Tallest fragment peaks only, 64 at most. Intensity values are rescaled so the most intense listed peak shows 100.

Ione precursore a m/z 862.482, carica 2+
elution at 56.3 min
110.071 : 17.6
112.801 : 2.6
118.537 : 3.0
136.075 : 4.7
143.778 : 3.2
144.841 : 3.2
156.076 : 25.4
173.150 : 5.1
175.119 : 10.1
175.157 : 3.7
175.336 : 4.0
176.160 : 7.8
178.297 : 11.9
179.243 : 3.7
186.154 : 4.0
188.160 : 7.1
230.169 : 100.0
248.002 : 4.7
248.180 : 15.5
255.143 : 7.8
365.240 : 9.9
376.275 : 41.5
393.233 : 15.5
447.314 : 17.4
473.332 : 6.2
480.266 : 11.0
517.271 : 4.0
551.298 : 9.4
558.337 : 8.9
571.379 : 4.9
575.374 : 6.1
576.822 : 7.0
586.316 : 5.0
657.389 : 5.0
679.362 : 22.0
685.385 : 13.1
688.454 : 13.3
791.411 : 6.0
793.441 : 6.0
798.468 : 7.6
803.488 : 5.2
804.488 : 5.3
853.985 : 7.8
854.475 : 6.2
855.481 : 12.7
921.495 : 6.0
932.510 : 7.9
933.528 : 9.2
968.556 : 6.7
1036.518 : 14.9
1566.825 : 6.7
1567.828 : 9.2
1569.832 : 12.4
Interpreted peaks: 136.075 immonium Y, 230.169 whole tag, 365.240 a1, 376.275 y1, 393.233 b1, 447.314 y2, 480.266 b2, 551.298 b3, 558.337 y3-NH3, 575.374 y3, 679.362 b4, 688.454 y4, 803.488 y5, 804.488 y5 M+1, 853.985 precursor-NH3²⁺, 921.495 b6, 932.510 y6, 1036.518 b7
Rank 1: [TMT6plex]-YSAQIEDLQAK[TMT6plex]
Estimated probability: 99%
Modifications: a TMT 6/10/11-plex tag on the N-terminus and a TMT 6/10/11-plex tag on K11
Formula: C71[13C]8H128N16[15N]2O24
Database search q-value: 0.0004
Protein: Ski oncogene (Ski, B1AUF1)
Location: 662-672
Measured neutral mass: 1722.949 Da

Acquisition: The study covers Homo sapiens and Mus musculus. Conditions of this sample: method: TMT isobaric labelling, high pH reversed-phase fractionation, nanoLC-MS/MS DDA; fraction: fraction 11. Proteins were subjected to digestion with trypsin. Fragmentation technique: HCD.